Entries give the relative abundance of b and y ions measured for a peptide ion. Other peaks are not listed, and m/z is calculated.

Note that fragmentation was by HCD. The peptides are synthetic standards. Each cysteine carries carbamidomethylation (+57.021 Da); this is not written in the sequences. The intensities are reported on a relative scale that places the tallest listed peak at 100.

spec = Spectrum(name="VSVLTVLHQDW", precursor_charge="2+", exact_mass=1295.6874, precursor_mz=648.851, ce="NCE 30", peak_list=[(187.108,59,"b2"),(205.097,26,"y1"),(286.176,36,"b3"),(320.124,11,"y2"),(399.260,9,"b4"),(448.183,13,"y3"),(449.725,1,"y7++"),(500.308,5,"b5"),(506.267,5,"y8++"),(546.806,11,"b10++"),(555.801,1,"y9++"),(585.242,67,"y4"),(599.376,3,"b6"),(698.326,46,"y5"),(797.394,32,"y6"),(849.519,3,"b8"),(898.442,100,"y7"),(977.578,3,"b9"),(1011.526,64,"y8"),(1092.605,14,"b10"),(1110.594,24,"y9"),(1197.626,21,"y10")])

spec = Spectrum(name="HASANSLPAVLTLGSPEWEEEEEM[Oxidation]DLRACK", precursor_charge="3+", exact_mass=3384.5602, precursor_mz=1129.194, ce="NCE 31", peak_list=[(147.113,11,"y1"),(209.103,98,"b2"),(296.135,14,"b3"),(307.143,10,"y2"),(378.181,18,"y3"),(389.696,19,"b8++"),(425.214,22,"b9++"),(455.218,11,"y7++"),(474.749,53,"b10++"),(481.215,19,"b5"),(531.291,13,"b11++"),(534.282,16,"y4"),(568.247,16,"b6"),(581.814,26,"b12++"),(584.260,12,"y9++"),(647.366,43,"y5"),(681.331,100,"b7"),(762.393,10,"y6"),(849.421,50,"b9"),(870.864,11,"y13++"),(909.428,13,"y7"),(948.490,69,"b10"),(983.911,52,"y15++"),(1027.427,12,"y16++"),(1038.471,17,"y8"),(1055.938,16,"y17++"),(1061.574,28,"b11"),(1112.480,14,"y18++"),(1162.621,19,"b12"),(1163.004,11,"y19++"),(1167.513,22,"y9"),(1219.546,20,"y20++"),(1275.706,15,"b13"),(1332.727,15,"b14"),(1353.125,34,"y23++"),(1419.759,26,"b15"),(1425.599,17,"y11"),(1554.641,18,"y12"),(1589.239,9,"y28++"),(1966.816,24,"y15")])

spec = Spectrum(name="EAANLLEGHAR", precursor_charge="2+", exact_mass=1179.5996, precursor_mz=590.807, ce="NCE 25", peak_list=[(175.119,14,"y1"),(201.087,13,"b2"),(246.156,8,"y2"),(386.167,13,"b4"),(440.236,51,"y4"),(455.249,11,"y8++"),(490.767,48,"y9++"),(569.279,68,"y5"),(682.363,100,"y6"),(795.447,27,"y7"),(909.490,42,"y8"),(935.458,55,"b9"),(980.527,12,"y9")])

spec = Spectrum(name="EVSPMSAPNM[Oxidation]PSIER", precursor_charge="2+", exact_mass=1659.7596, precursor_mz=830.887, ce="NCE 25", peak_list=[(175.119,4,"y1"),(229.118,4,"b2"),(304.162,2,"y2"),(316.150,4,"b3"),(480.234,7,"y8++"),(515.753,2,"y9++"),(544.244,4,"b5"),(559.269,2,"y10++"),(601.330,20,"y5"),(624.789,2,"y11++"),(631.276,4,"b6"),(673.316,100,"y12++"),(702.313,10,"b7"),(716.832,61,"y13++"),(862.409,3,"y7"),(959.461,89,"y8"),(1030.499,20,"y9"),(1060.444,4,"b10"),(1117.531,26,"y10"),(1248.571,5,"y11"),(1345.624,14,"y12"),(1432.656,6,"y13")])

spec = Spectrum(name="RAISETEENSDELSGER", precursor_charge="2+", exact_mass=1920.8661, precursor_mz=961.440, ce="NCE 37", peak_list=[(175.119,72,"y1"),(304.162,7,"y2"),(341.230,8,"b3"),(361.183,8,"y3"),(448.215,18,"y4"),(557.304,22,"b5"),(561.299,38,"y5"),(658.352,10,"b6"),(690.342,100,"y6"),(787.394,27,"b7"),(892.401,13,"y8"),(916.437,22,"b8"),(1006.444,21,"y9"),(1030.480,8,"b9"),(1117.512,14,"b10"),(1135.486,25,"y10"),(1232.539,77,"b11"),(1361.582,24,"b12"),(1365.576,19,"y12"),(1474.666,13,"b13"),(1494.619,11,"y13"),(1581.651,17,"y14"),(1747.762,12,"b16"),(1765.772,15,"y16")])